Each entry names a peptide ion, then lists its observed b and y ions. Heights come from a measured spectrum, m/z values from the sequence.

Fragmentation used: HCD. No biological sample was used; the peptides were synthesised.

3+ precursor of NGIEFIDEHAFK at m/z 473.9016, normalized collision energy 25
147.1128/14.9 [y1]
172.0717/59.6 [b2]
251.6423/4.3 [y4++]
285.1557/44.7 [b3]
294.1812/17.0 [y2]
316.1635/14.9 [y5++]
365.2183/14.9 [y3]
373.6770/29.8 [y6++]
414.1983/4.3 [b4]
430.2191/70.2 [y7++]
502.2773/17.0 [y4]
503.7533/89.4 [y8++]
561.2667/2.1 [b5]
568.2745/100.0 [y9++]
624.8166/21.3 [y10++]
631.3198/23.4 [y5]
653.3273/34.0 [y11++]
746.3468/87.3 [y6]
859.4308/44.7 [y7]
1006.4993/21.3 [y8]
1135.5419/6.4 [y9]

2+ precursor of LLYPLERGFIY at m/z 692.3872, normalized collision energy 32
182.0812/10.0 [y1]
227.1754/40.0 [b2]
295.1652/3.0 [y2]
390.2387/3.0 [b3]
497.7715/20.0 [y8++]
579.3031/8.0 [y9++]
655.3562/4.0 [y5]
784.3988/7.0 [y6]
897.4828/10.0 [y7]
994.5356/100.0 [y8]
1089.6091/6.0 [b9]
1157.5990/26.0 [y9]
1202.6932/2.0 [b10]

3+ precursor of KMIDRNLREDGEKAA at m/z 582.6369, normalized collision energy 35
161.0921/33.0 [y2]
260.1427/1.0 [b2]
289.1870/5.0 [y3]
475.2511/2.0 [y5]
488.2537/6.0 [b4]
514.2951/2.0 [b8++]
578.8164/4.0 [b9++]
629.8286/9.0 [y11++]
636.3299/30.0 [b10++]
664.8406/7.0 [b11++]
729.3619/100.0 [b12++]
743.8840/6.0 [y13++]
793.4094/95.0 [b13++]
809.4043/12.0 [y14++]
828.9279/4.0 [b14++]

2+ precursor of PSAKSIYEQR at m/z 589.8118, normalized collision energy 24
175.1190/8.8 [y1]
185.0921/8.8 [b2]
256.1292/20.6 [b3]
303.1775/38.2 [y2]
384.2242/38.2 [b4]
432.2201/5.9 [y3]
462.2509/8.8 [y7++]
471.2562/8.8 [b5]
497.7694/35.3 [y8++]
541.2855/38.2 [y9++]
584.3402/8.8 [b6]
595.2834/29.4 [y4]
708.3675/17.7 [y5]
795.3995/100.0 [y6]
876.4462/26.5 [b8]
923.4945/20.6 [y7]
994.5316/17.7 [y8]
1081.5636/8.8 [y9]

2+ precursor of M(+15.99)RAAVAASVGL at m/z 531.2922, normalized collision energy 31
132.1019/17.6 [y1]
189.1234/47.2 [y2]
273.1469/3.3 [b5++]
288.1918/9.9 [y3]
308.6654/17.6 [b6++]
344.1840/17.6 [b7++]
375.2238/4.4 [y4]
387.7000/18.7 [b8++]
446.2180/4.4 [b4]
545.2864/36.3 [b5]
616.3235/34.1 [b6]
687.3607/42.8 [b7]
774.3927/100.0 [b8]
873.4611/28.6 [b9]
930.4825/19.8 [b10]

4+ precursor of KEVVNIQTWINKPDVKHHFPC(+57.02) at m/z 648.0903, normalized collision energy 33
179.0485/34.0 [y1]
258.1448/5.0 [b2]
276.1013/100.0 [y2]
285.6659/3.0 [b5++]
342.2080/3.0 [b6++]
357.2133/10.0 [b3]
406.2372/1.0 [b7++]
413.1949/2.0 [y6++]
423.1697/13.0 [y3]
456.2816/10.0 [b4]
456.7611/2.0 [b8++]
462.7291/11.0 [y7++]
560.2286/5.0 [y4]
568.7689/4.0 [y9++]
570.3246/23.0 [b5]
632.8164/3.0 [y10++]
683.4086/13.0 [b6]
689.8379/7.0 [y11++]
697.2875/5.0 [y5]
746.3799/8.0 [y12++]
811.4672/3.0 [b7]
825.3824/2.0 [y6]
833.4516/2.0 [b14++]
839.4196/6.0 [y13++]
889.9434/7.0 [y14++]
912.5149/3.0 [b8]
924.4509/2.0 [y7]
953.9727/1.0 [y15++]
1098.5942/1.0 [b9]
1136.5305/8.0 [y9]

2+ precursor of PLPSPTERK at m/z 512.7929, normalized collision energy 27
147.1128/2.0 [y1]
211.1441/30.0 [b2]
315.6821/6.0 [y5++]
359.1981/2.0 [y6++]
395.2289/2.0 [b4]
407.7245/100.0 [y7++]
464.2665/9.0 [y8++]
630.3569/15.0 [y5]
717.3890/5.0 [y6]
814.4418/84.0 [y7]